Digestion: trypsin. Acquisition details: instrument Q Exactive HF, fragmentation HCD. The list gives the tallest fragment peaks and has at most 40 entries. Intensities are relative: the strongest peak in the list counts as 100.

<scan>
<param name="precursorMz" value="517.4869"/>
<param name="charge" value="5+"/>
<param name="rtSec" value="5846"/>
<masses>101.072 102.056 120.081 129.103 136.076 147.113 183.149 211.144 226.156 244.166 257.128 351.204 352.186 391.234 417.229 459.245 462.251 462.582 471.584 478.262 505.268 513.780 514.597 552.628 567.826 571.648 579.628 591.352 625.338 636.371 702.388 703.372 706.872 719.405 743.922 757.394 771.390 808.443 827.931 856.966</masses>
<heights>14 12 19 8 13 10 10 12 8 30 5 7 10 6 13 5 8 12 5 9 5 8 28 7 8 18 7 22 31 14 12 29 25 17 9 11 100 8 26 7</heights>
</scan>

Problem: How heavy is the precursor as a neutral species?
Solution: Taking the proton mass 1.00728 off the m/z and then multiplying by 5 gives 2582.398 Da.

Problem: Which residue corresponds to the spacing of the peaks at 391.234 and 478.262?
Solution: Delta = 87.028; match: serine (S) (residue mass 87.032).

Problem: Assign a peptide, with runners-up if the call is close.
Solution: RETRILHIDDYELPLQLSFPK
Assignment confidence: high

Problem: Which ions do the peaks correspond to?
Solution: 101.072 = immonium Q | 102.056 = immonium E | 120.081 = immonium F | 129.103 = y1-H2O | 136.076 = immonium Y | 147.113 = y1 | 183.149 = int(LP-CO) | 211.144 = int(LP) | 226.156 = y2-H2O | 244.166 = y2 | 351.204 = y6-H2O++ | 391.234 = y3 | 417.229 = b10+++ | 471.584 = b11+++ | 478.262 = y4 | 514.597 = b12+++ | 567.826 = b9++ | 591.352 = y5 | 625.338 = b10++ | 702.388 = y6-NH3 | 706.872 = b11++ | 719.405 = y6 | 771.390 = b12++ | 827.931 = b13++

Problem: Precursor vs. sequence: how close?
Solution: Computed m/z 517.4844, giving +4.8 ppm error.